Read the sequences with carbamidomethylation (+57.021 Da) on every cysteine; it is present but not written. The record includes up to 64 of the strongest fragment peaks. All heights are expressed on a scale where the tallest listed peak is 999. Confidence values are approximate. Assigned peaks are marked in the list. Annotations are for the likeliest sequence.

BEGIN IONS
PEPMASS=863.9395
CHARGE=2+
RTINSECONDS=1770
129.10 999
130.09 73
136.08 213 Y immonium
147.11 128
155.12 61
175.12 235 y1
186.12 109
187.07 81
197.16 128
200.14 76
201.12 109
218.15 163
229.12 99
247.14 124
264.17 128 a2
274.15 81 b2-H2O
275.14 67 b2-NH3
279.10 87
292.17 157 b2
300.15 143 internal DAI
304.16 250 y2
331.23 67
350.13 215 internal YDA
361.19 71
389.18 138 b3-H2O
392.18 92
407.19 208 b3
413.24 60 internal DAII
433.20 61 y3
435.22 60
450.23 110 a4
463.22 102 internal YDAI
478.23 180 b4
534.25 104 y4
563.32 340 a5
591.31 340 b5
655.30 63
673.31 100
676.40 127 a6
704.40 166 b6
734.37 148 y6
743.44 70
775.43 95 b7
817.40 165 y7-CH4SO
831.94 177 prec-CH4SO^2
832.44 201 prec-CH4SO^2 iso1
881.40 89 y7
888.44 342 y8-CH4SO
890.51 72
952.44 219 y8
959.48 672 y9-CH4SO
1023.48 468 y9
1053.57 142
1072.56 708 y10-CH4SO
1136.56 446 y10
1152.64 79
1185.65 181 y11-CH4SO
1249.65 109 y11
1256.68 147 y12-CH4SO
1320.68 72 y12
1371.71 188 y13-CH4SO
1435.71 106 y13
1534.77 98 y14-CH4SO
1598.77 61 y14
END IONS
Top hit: KYDAIIAAM[Oxidation]SITEER
Confidence in the match: 0.99
Elemental formula: C74H123N19O26S
Theoretical neutral mass: 1725.8607 Da
From protein: Arginine/ornithine periplasmic binding protein-dependent transporter (aotJ, B6EH61)
Protein's organism: Aliivibrio salmonicida
Neutral mass: 1725.864 Da

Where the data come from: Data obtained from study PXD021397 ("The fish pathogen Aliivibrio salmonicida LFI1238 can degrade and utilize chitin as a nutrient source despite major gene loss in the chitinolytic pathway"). Sampled organism(s): Aliivibrio salmonicida LFI1238. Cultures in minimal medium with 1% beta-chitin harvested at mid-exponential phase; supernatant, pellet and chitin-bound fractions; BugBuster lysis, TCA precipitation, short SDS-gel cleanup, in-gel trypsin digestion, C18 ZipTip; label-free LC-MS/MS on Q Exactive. Sample details: strain: LFI1238; medium: minimal medium with 1% beta-chitin as sole carbon source; time: mid-exponential phase. The peptides result from digestion with trypsin. The peptide ions were fragmented by HCD; the mass spectrometer was Q Exactive.